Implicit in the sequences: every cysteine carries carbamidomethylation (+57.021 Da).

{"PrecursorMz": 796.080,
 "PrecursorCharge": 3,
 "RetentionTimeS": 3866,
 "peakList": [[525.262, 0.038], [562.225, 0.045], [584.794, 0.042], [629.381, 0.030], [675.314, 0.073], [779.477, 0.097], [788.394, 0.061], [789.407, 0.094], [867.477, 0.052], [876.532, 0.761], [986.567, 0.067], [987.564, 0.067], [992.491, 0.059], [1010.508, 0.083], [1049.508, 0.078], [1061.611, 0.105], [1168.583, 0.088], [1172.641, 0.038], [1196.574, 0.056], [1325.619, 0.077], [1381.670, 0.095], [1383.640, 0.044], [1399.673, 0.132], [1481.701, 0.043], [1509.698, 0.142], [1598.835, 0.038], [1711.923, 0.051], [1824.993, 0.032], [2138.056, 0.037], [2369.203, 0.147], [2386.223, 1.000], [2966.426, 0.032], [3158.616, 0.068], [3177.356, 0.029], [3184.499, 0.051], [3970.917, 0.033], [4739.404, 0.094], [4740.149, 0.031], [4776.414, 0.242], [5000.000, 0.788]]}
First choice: YSSSHIIGFGFEGQPPAHLLTK (90%)
Modified residues: none | Elemental formula: C111H164N28O31 | Calculated mass: 2385.2117 Da | Intensity explained: 54% | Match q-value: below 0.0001 | Measured neutral mass: 2385.218 Da | Residues whose order the peaks leave open: Y1-H5, G8-F9, G13-Q14, P16-K22
Fragment ions:
- b10++, 525.262
- b5, 562.225
- int PPAHLL, 629.381
- b6, 675.314
- y7, 779.477
- b7, 788.394
- y8, 876.532
- y9-NH3, 987.564
- b9, 992.491
- b10, 1049.508
- y10, 1061.611
- a11, 1168.583
- y11-H2O, 1172.641
- b11, 1196.574
- b12, 1325.619
- y15, 1598.835
- y16, 1711.923
- y17, 1824.993
- precursor, 2386.223

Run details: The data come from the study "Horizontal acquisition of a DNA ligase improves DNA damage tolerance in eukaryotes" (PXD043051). Sample origin: Adineta vaga. Sample details: material: whole animal soluble protein extract. Digestion: trypsin. The instrument in this experiment was timsTOF Pro.